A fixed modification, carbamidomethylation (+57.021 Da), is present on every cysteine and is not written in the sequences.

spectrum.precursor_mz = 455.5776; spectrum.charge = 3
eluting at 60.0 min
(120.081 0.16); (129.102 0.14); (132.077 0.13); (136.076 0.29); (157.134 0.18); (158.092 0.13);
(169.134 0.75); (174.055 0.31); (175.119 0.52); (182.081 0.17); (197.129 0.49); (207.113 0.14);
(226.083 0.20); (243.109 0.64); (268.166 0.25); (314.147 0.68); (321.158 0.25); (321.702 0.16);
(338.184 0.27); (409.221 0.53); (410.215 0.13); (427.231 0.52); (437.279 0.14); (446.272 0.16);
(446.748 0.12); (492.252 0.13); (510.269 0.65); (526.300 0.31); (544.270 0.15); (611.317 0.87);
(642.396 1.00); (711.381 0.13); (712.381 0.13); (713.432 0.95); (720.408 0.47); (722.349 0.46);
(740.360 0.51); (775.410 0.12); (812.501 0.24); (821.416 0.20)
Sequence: NQAIVVETTAYR (near certain)
Modifications: none | Elemental formula: C59H97N17O20 | Calculated monoisotopic mass: 1363.7096 Da | Explained intensity: 51% | Bond coverage: 10 of 11 | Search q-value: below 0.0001 | Precursor neutral mass: 1363.711 Da
Fragment annotation: 175.12 -> y1, 338.18 -> y2, 409.22 -> y3, 510.27 -> y4, 611.32 -> y5, 740.36 -> y6, 243.11 -> b2, 314.15 -> b3, 427.23 -> b4, 526.30 -> b5, 158.09 -> y1-NH3, 321.16 -> y2-NH3, 722.35 -> y6-H2O, 821.42 -> y7-H2O, 226.08 -> b2-NH3, 136.08 -> immonium Y

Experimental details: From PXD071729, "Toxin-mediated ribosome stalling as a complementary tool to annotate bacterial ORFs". The analysed material came from Mycobacterium tuberculosis H37Rv. Protease used: trypsin. Instrument of acquisition: Orbitrap Eclipse.